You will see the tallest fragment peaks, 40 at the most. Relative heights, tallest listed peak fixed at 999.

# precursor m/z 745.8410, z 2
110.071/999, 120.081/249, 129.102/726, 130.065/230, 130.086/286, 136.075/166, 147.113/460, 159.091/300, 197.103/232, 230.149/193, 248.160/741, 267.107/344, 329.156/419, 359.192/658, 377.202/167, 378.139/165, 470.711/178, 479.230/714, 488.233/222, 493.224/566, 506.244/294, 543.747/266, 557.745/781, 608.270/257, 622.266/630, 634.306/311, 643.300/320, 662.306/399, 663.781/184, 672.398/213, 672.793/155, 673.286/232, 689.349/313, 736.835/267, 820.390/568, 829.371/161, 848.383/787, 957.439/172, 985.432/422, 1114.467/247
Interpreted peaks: 147.11 y1, 248.16 y2, 377.20 y3, 506.24 y4, 643.30 y5, 329.16 b3, 662.31 b5, 848.38 b6, 985.43 b7, 493.22 b7(2+), 557.75 b8(2+), 622.27 b9(2+), 672.79 b10(2+), 129.10 y1-H2O, 130.09 y1-NH3, 230.15 y2-H2O, 359.19 y3-H2O, 488.23 y4-H2O, 197.10 b2-NH3, 663.78 b10-H2O(2+), 634.31 a5, 820.39 a6, 957.44 a7, 736.84 precursor-H2O(2+), 267.11 internal HE, 110.07 imm. H, 120.08 imm. F, 159.09 imm. W
Match: GRDFWWHEETK
Probability correct: 99%
Modifications: none; Formula: C69H91N19O19; Calculated mass: 1489.6739 Da; Intensity explained: 79%; Bonds covered: 7 of 10; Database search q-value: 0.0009; Measured neutral mass: 1489.667 Da; Cleavage: one end was not made by the enzyme; Order not fixed by the main ion series: G1-D3, F4-W5

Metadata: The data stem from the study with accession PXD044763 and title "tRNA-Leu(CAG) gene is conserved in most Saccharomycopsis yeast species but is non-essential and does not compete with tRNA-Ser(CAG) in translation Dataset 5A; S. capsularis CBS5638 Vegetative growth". Taxon: Saccharomycopsis capsularis. The sample: strain: CBS5638; material: cells; time: 3 days (vegetative growth); medium: YPD agar. The digest was prepared with trypsin. Recorded with HCD fragmentation (instrument: Q Exactive).